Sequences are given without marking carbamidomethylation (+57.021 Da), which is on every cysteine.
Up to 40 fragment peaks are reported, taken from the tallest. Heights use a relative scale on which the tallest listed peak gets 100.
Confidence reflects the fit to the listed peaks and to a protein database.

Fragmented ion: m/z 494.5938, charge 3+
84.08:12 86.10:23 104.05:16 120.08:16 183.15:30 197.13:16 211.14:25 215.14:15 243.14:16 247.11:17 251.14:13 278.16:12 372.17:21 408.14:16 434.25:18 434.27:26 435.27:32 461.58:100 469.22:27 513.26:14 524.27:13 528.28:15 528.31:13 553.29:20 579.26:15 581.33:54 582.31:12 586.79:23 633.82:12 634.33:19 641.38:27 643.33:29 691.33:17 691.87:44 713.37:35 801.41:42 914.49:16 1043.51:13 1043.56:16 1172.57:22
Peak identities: 84.08 = immonium K-NH3; 86.10 = immonium L/I; 104.05 = immonium M; 197.13 = b2; 278.16 = y2; 372.17 = int LEE; 461.58 = y11 3+; 513.26 = y8-H2O 2+; 524.27 = int LCLH; 582.31 = int PLEEL; 586.79 = y9 2+; 634.33 = y10-H2O 2+; 641.38 = y5; 643.33 = y10 2+; 691.87 = y11 2+; 801.41 = y6; 914.49 = y7; 1043.56 = y8; 1172.57 = y9
Shortlist:
1. VPLEELCLHIMK [99%]
PTMs: only the fixed ones
Elemental formula: C66H112N16O18S2
Explained intensity: 52%
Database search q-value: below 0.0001
Measured neutral mass: 1480.760 Da

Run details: The specimen is from Homo sapiens. Shotgun proteome profiling of a human induced pluripotent stem cell line using a long monolithic silica C18 column without prefractionation. Replicate injections were measured to build a protein database; no experimental comparison is designed. Recorded for this sample: material: induced pluripotent stem cells; strain: 32R1-P32. Proteins were proteolysed with trypsin. What were the spectra measured on? TripleTOF 5600.